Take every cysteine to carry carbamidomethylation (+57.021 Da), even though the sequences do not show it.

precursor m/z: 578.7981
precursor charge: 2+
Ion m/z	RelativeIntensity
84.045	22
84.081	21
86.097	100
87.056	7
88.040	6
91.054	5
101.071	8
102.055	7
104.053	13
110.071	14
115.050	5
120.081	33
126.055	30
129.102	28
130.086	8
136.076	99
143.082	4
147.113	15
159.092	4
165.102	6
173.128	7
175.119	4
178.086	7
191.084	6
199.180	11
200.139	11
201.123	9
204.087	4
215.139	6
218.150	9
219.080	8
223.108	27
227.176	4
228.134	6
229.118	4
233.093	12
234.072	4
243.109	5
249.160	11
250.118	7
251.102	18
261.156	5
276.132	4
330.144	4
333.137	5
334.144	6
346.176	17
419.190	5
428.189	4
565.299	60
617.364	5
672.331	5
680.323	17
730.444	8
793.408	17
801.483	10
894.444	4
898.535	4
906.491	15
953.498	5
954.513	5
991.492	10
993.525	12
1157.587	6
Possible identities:
1) YSLLDPSYAK: 0.99
Molecular formula: C54H81N11O17; Theoretical neutral mass: 1155.5812 Da; Explained intensity: 62%; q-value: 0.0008; Protein match: Dolichyl-diphosphooligosaccharide--protein glycosyltransferase subunit STT3A (NEMVEDRAFT_v1g180767, A7RQD2); Position in protein: 340-349; Organism: Nematostella vectensis; Observed mass: 1155.582 Da; Stretches of unproven order: P6-Y8
Annotation:
147.113  y1 +K
218.150  y2 +A
565.299  y5 +PSY
680.323  y6 +D
793.408  y7 +L
906.491  y8 +L
993.525  y9 +S
251.102  b2 +YS
129.102  y1-H2O
130.086  y1-NH3
200.139  y2-H2O
201.123  y2-NH3
233.093  b2-H2O
346.176  b3-H2O
223.108  a2
199.180  int(LL-CO)
227.176  int(LL)
229.118  int(LD)
419.190  int(PSYA)
84.081  imm. K-NH3
86.097  imm. L/I
88.040  imm. D
136.076  imm. Y

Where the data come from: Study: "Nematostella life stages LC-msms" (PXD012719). The sample derives from Nematostella vectensis. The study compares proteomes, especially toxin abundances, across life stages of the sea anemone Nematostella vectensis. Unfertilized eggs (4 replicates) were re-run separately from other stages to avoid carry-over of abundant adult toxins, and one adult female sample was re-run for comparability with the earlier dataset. The digesting enzyme was trypsin. Note that the instrument was Q Exactive. Where isotope peaks gave a fragment's charge, it was converted to its singly charged m/z.